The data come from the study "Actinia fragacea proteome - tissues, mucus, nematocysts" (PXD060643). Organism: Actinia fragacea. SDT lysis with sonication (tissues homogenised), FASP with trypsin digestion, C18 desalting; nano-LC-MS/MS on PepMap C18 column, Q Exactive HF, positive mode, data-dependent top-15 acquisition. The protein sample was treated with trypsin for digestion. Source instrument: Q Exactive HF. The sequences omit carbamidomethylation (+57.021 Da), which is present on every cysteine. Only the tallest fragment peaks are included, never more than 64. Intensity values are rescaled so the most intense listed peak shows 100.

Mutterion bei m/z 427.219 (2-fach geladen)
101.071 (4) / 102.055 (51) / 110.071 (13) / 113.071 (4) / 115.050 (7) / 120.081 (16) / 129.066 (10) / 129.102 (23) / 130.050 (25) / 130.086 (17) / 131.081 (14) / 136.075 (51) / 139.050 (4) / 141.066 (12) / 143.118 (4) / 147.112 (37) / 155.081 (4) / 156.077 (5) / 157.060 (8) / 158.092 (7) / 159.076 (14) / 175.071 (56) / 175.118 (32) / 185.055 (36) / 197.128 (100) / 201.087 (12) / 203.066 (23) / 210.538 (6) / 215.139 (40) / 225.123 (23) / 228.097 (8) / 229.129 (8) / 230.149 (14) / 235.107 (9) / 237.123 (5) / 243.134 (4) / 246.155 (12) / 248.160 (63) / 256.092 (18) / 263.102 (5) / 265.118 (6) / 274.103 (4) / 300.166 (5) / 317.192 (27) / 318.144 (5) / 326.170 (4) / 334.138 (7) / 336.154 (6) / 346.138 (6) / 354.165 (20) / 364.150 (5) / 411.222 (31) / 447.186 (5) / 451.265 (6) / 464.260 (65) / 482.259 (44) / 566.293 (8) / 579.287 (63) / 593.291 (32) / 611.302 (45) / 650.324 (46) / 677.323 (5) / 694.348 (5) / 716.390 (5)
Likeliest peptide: ELEAYTK
Reliability: almost certain, 99%
Lower-ranked matches: none found
Mods: none; Calculated monoisotopic mass: 852.4229 Da; Explained intensity: 41%; Backbone bonds with an ion: 5 of 6; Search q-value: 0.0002; Source protein: Adenylyl cyclase-associated protein 1-like isoform X1 (LOC116295482, A0A6P8HUW0); Measured neutral mass: 852.423 Da; Order taken from the database: E1-L2
Identified fragments:
102.055 a1
129.102 y1-H2O
130.086 y1-NH3
136.075 imm Y
147.112 y1
215.139 a2
225.123 b2-H2O
230.149 y2-H2O
243.134 b2
248.160 y2
318.144 int(AYT-H2O)
336.154 int(AYT)
346.138 int(EAY-H2O)
354.165 b3-H2O
364.150 int(EAY)
411.222 y3
482.259 y4
593.291 y5-H2O
611.302 y5
Looks chimeric with: DSADFAAR (2+, m/z 426.70): y1 175.118, b2 203.066, y2 246.155, b3 274.103, y3 317.192, y4 464.260, y5 579.287, y6 650.324